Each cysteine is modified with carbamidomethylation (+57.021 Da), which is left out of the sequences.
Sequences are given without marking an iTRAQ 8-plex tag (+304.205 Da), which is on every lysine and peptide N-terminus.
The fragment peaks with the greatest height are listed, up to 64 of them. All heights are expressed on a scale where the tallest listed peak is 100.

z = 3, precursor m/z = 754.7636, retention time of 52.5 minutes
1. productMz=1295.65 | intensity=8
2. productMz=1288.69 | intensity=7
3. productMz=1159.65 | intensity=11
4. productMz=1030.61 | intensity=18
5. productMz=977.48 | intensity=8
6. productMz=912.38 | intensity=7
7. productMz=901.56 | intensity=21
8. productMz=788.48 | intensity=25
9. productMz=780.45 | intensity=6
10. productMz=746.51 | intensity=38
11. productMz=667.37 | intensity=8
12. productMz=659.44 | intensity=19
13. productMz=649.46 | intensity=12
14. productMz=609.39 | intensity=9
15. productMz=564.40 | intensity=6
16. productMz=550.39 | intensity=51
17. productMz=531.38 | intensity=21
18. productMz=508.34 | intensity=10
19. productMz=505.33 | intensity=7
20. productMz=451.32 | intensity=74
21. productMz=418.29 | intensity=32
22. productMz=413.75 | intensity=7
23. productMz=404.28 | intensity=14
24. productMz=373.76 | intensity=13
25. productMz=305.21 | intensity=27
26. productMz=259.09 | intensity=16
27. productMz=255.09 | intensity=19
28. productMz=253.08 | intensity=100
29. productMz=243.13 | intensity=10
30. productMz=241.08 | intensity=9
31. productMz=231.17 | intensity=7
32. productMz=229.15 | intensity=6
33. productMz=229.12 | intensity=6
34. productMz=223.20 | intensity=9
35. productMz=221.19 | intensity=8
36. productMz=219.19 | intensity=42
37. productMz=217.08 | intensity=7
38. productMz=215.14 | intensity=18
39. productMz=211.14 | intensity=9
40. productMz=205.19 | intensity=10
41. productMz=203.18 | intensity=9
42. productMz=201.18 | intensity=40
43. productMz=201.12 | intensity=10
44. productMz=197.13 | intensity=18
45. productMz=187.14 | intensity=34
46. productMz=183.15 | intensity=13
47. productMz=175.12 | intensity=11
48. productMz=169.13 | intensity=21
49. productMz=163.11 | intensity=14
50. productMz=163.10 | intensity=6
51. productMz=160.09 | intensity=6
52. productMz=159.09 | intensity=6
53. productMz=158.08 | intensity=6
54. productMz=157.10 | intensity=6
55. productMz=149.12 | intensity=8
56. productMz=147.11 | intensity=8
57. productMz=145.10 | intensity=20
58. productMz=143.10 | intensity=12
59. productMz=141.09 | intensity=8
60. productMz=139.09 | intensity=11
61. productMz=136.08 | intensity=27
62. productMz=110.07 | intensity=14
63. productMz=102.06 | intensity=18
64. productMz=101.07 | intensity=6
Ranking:
1) LLQELEEENNPVVK (very high)
Modifications: only the fixed ones
Formula: C86[13C]14H168N24[15N]2O32
Precursor mass error: -1.7 ppm
Explained intensity: 34%
Backbone bonds with an ion: 12 of 13
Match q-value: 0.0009
Species: Penaeus vannamei
Neutral mass: 2261.269 Da
Stretches of unproven order: none
Fragment annotation:
m/z 101.07: Q immonium
m/z 102.06: E immonium
m/z 373.76: y4(2+)
m/z 418.29: b1
m/z 451.32: y1
m/z 531.38: b2
m/z 550.39: y2
m/z 649.46: y3
m/z 659.44: b3
m/z 746.51: y4
m/z 788.48: b4
m/z 901.56: b5
m/z 1030.61: b6
m/z 1159.65: b7
m/z 1288.69: b8

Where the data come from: The sample was obtained from Penaeus vannamei. Sample conditions: material: hepatopancreas; treatment: white spot syndrome virus infection; time: 12 h post infection. The digesting enzyme was trypsin. Instrument for these spectra: Q Exactive HF.